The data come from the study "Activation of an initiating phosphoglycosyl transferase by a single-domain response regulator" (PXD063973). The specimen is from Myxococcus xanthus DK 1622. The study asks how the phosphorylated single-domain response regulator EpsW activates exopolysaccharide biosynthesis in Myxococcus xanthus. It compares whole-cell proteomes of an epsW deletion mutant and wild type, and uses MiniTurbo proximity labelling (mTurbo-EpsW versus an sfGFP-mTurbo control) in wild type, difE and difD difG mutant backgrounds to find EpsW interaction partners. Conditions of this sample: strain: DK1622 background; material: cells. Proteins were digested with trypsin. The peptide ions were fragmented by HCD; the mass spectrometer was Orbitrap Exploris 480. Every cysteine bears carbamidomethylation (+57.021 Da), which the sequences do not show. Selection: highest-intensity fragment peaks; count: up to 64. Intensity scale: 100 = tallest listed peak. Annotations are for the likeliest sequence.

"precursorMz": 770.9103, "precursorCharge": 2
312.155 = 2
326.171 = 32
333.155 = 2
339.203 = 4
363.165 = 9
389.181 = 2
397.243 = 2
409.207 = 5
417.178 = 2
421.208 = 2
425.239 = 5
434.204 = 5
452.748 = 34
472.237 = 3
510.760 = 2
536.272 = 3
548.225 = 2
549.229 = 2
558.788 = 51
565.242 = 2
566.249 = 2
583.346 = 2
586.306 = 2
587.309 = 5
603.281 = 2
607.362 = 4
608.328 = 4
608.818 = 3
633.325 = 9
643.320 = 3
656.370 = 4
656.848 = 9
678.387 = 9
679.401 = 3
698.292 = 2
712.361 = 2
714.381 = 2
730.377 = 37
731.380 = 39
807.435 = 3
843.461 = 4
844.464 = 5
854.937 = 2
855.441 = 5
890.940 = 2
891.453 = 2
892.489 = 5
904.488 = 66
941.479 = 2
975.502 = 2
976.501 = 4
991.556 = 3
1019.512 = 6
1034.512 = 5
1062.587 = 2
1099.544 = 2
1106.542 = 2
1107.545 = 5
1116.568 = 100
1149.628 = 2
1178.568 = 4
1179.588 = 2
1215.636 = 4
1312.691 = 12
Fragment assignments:
y5: 607.362
y6: 678.387
y7: 807.435
y8: 904.488
y8++: 452.748
y9: 1019.512
y10: 1116.568
y10++: 558.788
y11: 1215.636
y11++: 608.328
y12: 1312.691
y12++: 656.848
b3: 326.171
b4: 425.239
y10-NH3: 1099.544
a4: 397.243
int VPD: 312.155
int PVPD: 409.207
Best candidate: DIPVPDPEAGLYVR, probability 90%
Mods: none
Calculated monoisotopic mass: 1539.7933 Da
Precursor mass error: +8.3 ppm
Matched intensity: 62%
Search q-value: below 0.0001
Source protein: Non-haem dioxygenase N-terminal domain-containing protein (MXAN_7307, Q1CW03)
Organism: Myxococcus xanthus
Measured neutral mass: 1539.806 Da
Likely co-fragmented peptide: TNFAMMIPPPEYK [z=2] - b3 363.165, b4 434.204, y4 536.272, b5 565.242, y5 633.325, y6 730.377, y7 843.461